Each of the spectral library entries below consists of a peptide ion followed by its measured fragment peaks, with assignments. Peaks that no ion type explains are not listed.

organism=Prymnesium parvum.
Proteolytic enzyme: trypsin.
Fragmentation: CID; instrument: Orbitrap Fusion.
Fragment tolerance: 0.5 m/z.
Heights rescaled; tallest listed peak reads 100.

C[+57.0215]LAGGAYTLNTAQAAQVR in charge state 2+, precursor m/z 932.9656
{1463.7, 17} (y14+ or b15+)
{1446.8, 23} (y14-NH3+ or b15-NH3+)
{1392.6, 13} (b14+)
{1376.5, 13} (b14-NH3+ M+1)
{1375.7, 13} (b14-NH3+)
{1304.5, 14} (b13-NH3+)
{1194.6, 14} (b12+ M+1)
{1193.5, 15} (b12+)
{1176.6, 24} (b12-NH3+)
{1172.7, 100} (y11+)
{1105.5, 13} (b11-NH3+)
{1072.6, 59} (y10+ M+1)
{1071.7, 69} (y10+)
{958.4, 87} (y9+)
{941.7, 12} (y9-NH3+)
{907.7, 12} (b9+)
{890.3, 28} (b9-H2O+ M+1)
{889.5, 40} (b9-H2O+)
{844.5, 68} (y8+)
{794.4, 27} (b8+)
{744.4, 40} (y7+ M+1)
{743.4, 64} (y7+)
{693.3, 34} (b7+)
{675.4, 14} (b7-H2O+)
{672.4, 68} (y6+)
{544.4, 94} (y5+)
{530.4, 23} (b6+)
{502.2, 12} (a6+)
{474.3, 16} (y4+ M+1)
{473.3, 90} (y4+)
{402.2, 89} (b4+ or y3+)
{345.2, 25} (b3+)
{274.1, 25} (b2+ or y2+)
P(correct): 99%

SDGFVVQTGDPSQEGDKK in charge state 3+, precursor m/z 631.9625
{1007.5, 1} (b10+ M+1)
{1006.5, 3} (b10+)
{1003.4, 2} (y9+)
{889.4, 2} (y8+ M+1)
{888.4, 6} (y8+)
{846.4, 45} (y16++)
{744.4, 80} (y14++)
{694.9, 100} (y13++)
{645.3, 15} (y12++)
{581.3, 5} (y11++)
{530.8, 7} (y10++)
{507.2, 3} (b5+ M+1)
{506.3, 29} (b5+)
{488.2, 22} (b5-H2O+)
{444.7, 15} (y8++)
{407.2, 17} (b4+)
{389.1, 16} (b4-H2O+)
{379.2, 16} (a4+)
{275.2, 3} (y2+)
{260.1, 6} (b3+)
{203.1, 8} (b2+)
P(correct): 99%

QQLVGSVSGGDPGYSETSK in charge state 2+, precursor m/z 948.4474
{1543.6, 9} (b16-H2O+)
{1526.6, 17} (y16+)
{1428.5, 15} (y15+ M+1)
{1427.7, 72} (y15+)
{1370.6, 13} (y14+)
{1328.6, 12} (b14-NH3+)
{1284.7, 6} (y13+ M+1)
{1283.6, 12} (y13+)
{1184.5, 61} (y12+)
{1097.6, 9} (y11+)
{1040.4, 12} (y10+)
{1029.6, 7} (b11+ M+1)
{1028.5, 37} (b11+)
{1010.5, 11} (b11-H2O+)
{983.6, 8} (y9+)
{939.5, 57} (p-H2O++)
{913.3, 17} (b10+)
{868.5, 100} (y8+)
{712.2, 22} (b7+)
{694.4, 15} (b7-H2O+)
{595.4, 9} (b6-H2O+)
{551.3, 22} (y5+)
{509.2, 15} (b5-NH3+)
{453.4, 9} (b4-NH3+ M+1)
{452.2, 39} (b4-NH3+)
{353.1, 18} (b3-NH3+)
{335.3, 7} (y3+)
P(correct): 99%

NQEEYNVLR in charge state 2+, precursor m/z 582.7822
{922.4, 44} (y7+)
{904.5, 3} (y7-H2O+)
{877.4, 4} (b7+)
{860.4, 11} (b7-NH3+)
{793.4, 17} (y6+)
{761.3, 10} (b6-NH3+)
{664.5, 13} (y5+)
{573.8, 100} (p-H2O++)
{501.2, 16} (b4+)
{387.3, 4} (y3+)
{372.2, 7} (b3+)
{288.2, 7} (y2+)
{243.1, 15} (b2+)
{226.1, 8} (b2-NH3+)
{225.1, 5} (b2-H2O+)
{175.1, 4} (y1+)
P(correct): 99%